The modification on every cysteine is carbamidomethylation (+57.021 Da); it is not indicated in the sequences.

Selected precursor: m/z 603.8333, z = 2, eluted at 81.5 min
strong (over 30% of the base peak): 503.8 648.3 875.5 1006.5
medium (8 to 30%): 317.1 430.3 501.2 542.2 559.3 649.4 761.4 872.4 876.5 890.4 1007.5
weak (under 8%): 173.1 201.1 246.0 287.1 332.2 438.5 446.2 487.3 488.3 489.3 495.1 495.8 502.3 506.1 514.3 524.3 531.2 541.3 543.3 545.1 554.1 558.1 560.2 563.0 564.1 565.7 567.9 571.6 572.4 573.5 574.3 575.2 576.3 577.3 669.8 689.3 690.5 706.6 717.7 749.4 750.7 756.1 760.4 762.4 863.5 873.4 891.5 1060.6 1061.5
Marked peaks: y3 +GIK 317.1; y4 +L 430.3; y5 +A 501.2; y6 +M[Oxidation] 648.3; y7 +I 761.4; y8 +N 875.5; y9 +M 1006.5; y9++ 503.8; b2 +SI 201.1; b3 +M 332.2; b4 +N 446.2; b5 +I 559.3; b8 +M[Oxidation]AL 890.4; b10 +GI 1060.6; b5-H2O 541.3; b5-NH3 542.2; b6-NH3 689.3; b7-NH3 760.4; b8-H2O 872.4; a2 173.1; a5 531.2; y5 13C 502.3; b5-NH3 13C 543.3; b5 13C 560.2; y6 13C 649.4; y7 13C 762.4; y8 13C 876.5; b8 13C 891.5; y9 13C 1007.5; b10 13C 1061.5
Best candidate: SIMNIM[Oxidation]ALGIK
Confidence: almost certain
Molecular formula: C52H95N13O15S2
Explained intensity: 75%
Protein's organism: Mesomycoplasma hyopneumoniae
Order not shown by the fragments: S1-I2, G9-I10

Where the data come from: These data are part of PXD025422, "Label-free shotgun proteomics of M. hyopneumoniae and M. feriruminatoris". Species in the dataset: Mesomycoplasma hyopneumoniae 232 and Mycoplasma feriruminatoris. Washed cell pellets lysed in urea or SDS (FASP) buffer, reduced, alkylated, digested with Lys-C then trypsin, C18 desalted; nanoLC C18 120 min gradient on LTQ-Orbitrap Velos Pro, positive DDA top-20 CID. The sample: strain: 232; material: cells; medium: Hayflick medium without glucose with 0.5% sodium pyruvate; time: 48 h growth. Proteins were subjected to digestion with trypsin. Precursors were fragmented using CID; instrument: LTQ Orbitrap Velos. Fragment masses are of low resolution, good to about 0.5 m/z.